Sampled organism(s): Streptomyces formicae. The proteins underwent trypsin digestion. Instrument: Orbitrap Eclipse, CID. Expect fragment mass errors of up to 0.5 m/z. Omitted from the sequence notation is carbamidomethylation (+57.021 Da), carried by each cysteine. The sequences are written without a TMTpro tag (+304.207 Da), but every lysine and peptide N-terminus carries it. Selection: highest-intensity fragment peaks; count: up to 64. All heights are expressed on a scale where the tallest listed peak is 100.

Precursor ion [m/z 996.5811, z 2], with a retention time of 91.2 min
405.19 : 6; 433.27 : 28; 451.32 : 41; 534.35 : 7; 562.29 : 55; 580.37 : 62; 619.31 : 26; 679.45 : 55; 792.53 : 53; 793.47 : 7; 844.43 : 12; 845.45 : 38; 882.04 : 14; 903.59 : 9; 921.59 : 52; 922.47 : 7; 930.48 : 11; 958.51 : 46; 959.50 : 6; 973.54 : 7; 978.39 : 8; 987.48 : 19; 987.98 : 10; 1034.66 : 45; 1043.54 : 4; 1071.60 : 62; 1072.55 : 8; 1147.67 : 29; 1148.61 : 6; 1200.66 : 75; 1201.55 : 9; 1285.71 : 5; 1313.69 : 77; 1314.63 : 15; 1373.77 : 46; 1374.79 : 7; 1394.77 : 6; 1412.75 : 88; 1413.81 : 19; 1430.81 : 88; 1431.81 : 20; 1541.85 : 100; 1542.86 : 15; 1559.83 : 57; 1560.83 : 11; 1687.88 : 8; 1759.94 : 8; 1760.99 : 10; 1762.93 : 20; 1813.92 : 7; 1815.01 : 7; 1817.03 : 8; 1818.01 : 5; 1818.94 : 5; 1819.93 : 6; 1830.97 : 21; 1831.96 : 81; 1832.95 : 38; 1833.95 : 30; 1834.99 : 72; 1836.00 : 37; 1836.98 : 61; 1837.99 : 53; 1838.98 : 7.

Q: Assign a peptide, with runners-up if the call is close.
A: QEGPELLELVEK
Est. probability: 0.99

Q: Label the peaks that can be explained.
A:
y1: 451.32
y2: 580.37
y3: 679.45
y4: 792.53
y5: 921.59
y6: 1034.66
y7: 1147.67
y9: 1373.77
y10: 1430.81
y11: 1559.83
b1: 433.27
b2: 562.29
b3: 619.31
b5: 845.45
b6: 958.51
b7: 1071.60
b8: 1200.66
b9: 1313.69
b10: 1412.75
b11: 1541.85
y5-H2O: 903.59
b10-H2O: 1394.77
a1: 405.19
a2: 534.35
a6: 930.48
a7: 1043.54
a9: 1285.71
precursor-H2O 2+: 987.48
y4 isotope: 793.47
y5 isotope: 922.47
b6 isotope: 959.50
b7 isotope: 1072.55
y7 isotope: 1148.61
b8 isotope: 1201.55
b9 isotope: 1314.63
y9 isotope: 1374.79
y10 isotope: 1431.81
y11 isotope: 1560.83

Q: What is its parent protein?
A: Phosphoenolpyruvate carboxylase (ppc, A0A291Q9V6), residues 40 to 51.

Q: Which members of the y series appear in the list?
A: y1, y2, y3, y4, y5, y6, y7, y9, y10 and y11.

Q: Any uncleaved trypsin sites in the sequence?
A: Missed sites: 0.

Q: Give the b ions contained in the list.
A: b1, b2, b3, b5, b6, b7, b8, b9, b10 and b11.